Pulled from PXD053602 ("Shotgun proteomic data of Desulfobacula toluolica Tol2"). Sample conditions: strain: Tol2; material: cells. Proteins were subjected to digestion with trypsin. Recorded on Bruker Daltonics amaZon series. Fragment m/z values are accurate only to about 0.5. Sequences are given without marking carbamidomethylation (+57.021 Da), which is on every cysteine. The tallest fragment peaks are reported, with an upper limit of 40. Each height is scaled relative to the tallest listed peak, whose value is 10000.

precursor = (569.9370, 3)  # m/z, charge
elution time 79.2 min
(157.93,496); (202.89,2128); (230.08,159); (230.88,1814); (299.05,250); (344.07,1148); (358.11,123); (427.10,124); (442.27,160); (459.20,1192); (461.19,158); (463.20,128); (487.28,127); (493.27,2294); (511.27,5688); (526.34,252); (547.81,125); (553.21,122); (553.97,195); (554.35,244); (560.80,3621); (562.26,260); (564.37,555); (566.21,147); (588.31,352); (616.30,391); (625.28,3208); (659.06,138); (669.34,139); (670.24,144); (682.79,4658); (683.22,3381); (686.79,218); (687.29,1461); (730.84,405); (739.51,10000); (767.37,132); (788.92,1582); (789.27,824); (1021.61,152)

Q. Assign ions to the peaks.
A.
* 739.51 = y13 2+ or y6
* 511.27 = y9 2+
* 560.80 = y10 2+
* 683.22 = y12 2+
* 625.28 = y11 2+
* 493.27 = y13 3+
* 202.89 = a2
* 230.88 = b2
* 788.92 = y14 2+
* 687.29 = b6
* 459.20 = b4
* 344.07 = b3
* 157.93 = y1-NH3
* 616.30 = y11-H2O 2+
* 588.31 = b5
* 562.26 = y5-NH3
* 526.34 = y14 3+

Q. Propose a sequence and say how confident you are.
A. MVLDEVPANCHPLGR
Certainty: 0.99

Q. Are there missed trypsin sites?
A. Count: 0.